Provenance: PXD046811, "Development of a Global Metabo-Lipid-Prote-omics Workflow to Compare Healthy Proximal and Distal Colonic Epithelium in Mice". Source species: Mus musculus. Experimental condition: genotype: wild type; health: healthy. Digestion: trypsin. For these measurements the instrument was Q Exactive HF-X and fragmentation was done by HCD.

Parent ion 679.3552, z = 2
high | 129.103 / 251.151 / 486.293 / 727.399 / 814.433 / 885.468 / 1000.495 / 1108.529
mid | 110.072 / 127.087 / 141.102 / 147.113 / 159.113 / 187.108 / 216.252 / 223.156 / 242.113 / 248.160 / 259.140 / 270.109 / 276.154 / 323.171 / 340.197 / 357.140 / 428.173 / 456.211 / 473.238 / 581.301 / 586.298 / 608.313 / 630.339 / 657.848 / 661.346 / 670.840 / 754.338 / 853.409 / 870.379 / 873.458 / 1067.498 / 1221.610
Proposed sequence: VSK(+43.01)DASPGSPLEK
Confidence: leaning, 80%
Also possible: (+43.01)-VSKDASPGSPLEK, doubtful, 10%
The fragments leave the site open.
Organism: Mus musculus; Measured neutral mass: 1356.696 Da
Identified fragments, assuming the first:
727.399	y7
814.433	y8
1000.495	y10
129.103	y1-18
486.293	y4
885.468	y9
340.197	b3-18
147.113	y1
670.840	precursor-17^2
187.108	b2
456.211	b4-17
276.154	y2
159.113	a2
586.298	y11^2
473.238	b4
242.113	internal SPG
630.339	y6
259.140	internal SK(+43.01)